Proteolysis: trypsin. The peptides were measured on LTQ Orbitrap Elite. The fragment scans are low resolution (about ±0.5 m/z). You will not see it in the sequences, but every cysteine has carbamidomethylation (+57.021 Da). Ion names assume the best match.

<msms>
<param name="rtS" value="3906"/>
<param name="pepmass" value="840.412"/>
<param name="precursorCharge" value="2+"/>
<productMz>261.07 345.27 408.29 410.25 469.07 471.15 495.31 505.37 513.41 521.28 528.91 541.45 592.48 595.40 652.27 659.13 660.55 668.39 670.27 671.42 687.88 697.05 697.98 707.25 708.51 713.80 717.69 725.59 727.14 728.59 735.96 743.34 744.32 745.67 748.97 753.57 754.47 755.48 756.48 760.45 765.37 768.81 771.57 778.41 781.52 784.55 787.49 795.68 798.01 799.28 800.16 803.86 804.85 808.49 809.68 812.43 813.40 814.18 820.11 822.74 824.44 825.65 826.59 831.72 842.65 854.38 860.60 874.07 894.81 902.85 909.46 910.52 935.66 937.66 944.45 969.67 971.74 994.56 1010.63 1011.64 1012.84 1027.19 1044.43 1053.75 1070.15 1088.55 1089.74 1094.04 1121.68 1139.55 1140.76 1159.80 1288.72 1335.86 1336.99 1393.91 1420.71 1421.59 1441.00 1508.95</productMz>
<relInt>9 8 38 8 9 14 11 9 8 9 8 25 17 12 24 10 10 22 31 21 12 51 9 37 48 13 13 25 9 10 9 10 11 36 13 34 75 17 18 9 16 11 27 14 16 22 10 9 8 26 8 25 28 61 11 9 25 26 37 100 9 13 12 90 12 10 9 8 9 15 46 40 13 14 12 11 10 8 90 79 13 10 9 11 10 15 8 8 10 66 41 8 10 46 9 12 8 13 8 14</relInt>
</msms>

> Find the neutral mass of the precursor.
1678.809 Da, the result of (m/z minus 1.00728) times 2.

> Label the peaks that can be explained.
261.07 y3; 408.29 y4; 521.28 y5; 592.48 y6; 707.25 y7; 808.49 y8; 909.46 y9; 1010.63 y10; 1139.55 y11; 1335.86 y13; 668.39 y13 2+; 697.05 y14 2+; 754.47 y15 2+; 345.27 b4; 541.45 b6; 670.27 b7; 771.57 b8; 1088.55 b11; 652.27 b7-H2O; 854.38 b9-H2O; 513.41 a6; 831.72 parent-H2O 2+; 809.68 y8 isotope; 1089.74 b11 isotope; 1336.99 y13 isotope

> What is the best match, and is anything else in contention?
TADGPVETTTDALFGGK
Confidence: 99%
Competing matches: nothing close

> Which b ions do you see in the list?
b4, b6, b7, b8 and b11.